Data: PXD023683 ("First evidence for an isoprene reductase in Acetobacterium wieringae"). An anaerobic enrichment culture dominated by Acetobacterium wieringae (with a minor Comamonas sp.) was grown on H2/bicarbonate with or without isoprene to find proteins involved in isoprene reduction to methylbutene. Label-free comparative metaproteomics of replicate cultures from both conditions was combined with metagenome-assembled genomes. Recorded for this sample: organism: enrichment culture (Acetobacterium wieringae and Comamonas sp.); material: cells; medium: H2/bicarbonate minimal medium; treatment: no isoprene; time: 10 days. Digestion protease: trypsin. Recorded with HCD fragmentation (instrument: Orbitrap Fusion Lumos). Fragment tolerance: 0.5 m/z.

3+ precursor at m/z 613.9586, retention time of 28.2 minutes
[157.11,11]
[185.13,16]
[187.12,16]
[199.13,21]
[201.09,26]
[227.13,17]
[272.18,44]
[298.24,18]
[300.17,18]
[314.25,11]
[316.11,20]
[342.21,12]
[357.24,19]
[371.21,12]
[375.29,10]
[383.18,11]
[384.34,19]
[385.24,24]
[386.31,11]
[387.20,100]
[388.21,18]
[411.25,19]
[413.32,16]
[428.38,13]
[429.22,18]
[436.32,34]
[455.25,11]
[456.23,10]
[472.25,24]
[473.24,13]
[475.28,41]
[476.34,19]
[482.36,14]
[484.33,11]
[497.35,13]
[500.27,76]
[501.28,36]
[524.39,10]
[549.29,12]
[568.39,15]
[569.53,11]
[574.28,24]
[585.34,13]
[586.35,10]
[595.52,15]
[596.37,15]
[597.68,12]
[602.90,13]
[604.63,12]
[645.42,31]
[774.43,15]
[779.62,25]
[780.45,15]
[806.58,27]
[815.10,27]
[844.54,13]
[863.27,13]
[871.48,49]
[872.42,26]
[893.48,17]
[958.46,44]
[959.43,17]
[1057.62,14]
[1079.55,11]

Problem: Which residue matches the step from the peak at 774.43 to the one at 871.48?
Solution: A difference of 97.05 is observed; it matches proline (P), residue mass 97.05.

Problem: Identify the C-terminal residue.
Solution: Residue: arginine (R).

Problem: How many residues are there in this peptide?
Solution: A total of 17 residues.

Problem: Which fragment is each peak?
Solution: 475.28 = y4 | 574.28 = y5 | 645.42 = y6 | 774.43 = y7 | 871.48 = y8 | 436.32 = y8 2+ | 958.46 = y9 | 1057.62 = y10 | 779.62 = y14 2+ | 815.10 = y15 2+ | 157.11 = y1-H2O | 500.27 = b5-NH3 | 342.21 = a4 | 872.42 = y8 iso1 | 959.43 = y9 iso1

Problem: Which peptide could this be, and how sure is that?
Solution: NPASFEHVSPEAVGNER
Confidence in the match: 0.99

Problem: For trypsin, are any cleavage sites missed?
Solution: No missed cleavages.